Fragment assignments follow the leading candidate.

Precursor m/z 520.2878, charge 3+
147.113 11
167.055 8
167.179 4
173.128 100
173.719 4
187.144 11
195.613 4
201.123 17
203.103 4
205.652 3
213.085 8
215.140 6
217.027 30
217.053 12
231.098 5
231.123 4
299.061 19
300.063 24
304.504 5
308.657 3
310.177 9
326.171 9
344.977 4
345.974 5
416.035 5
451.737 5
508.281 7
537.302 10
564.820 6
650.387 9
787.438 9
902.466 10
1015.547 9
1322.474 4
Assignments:
- 147.11: y1+
- 173.13: a2+
- 187.14: internal TL-CO
- 201.12: b2+
- 203.10: internal ET-CO
- 213.09: internal ET-H2O
- 215.14: internal TL
- 231.10: internal ET
- 310.18: y2+
- 451.74: y8++
- 508.28: y9++
- 537.30: y5+
- 564.82: y10++
- 650.39: y6+
- 787.44: y7+
- 902.47: y8+
- 1015.55: y9+
ID: SLETLLDHLGGLYK 0.99
PTMs: none | Formula: C71H115N17O22 | Calculated monoisotopic mass: 1557.8403 Da | Explained intensity: 62% | Protein match: Mediator of RNA polymerase II transcription subunit 23 (MED23, Q9ULK4) | Location: 983-996 | Neutral mass: 1557.842 Da | Stretches of unproven order: S1-L2, E3-T4, G10-L12

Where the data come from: The sample material stems from Homo sapiens. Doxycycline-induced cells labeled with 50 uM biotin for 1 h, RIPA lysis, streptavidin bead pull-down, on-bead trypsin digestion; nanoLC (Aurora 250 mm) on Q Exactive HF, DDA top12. The sample: material: cells; extract: streptavidin pull-down of biotinylated proteins. Digestion enzyme: trypsin. MS/MS acquired on Q Exactive HF. Processing: isotope clusters collapsed and converted to charge 1; other peaks left as measured.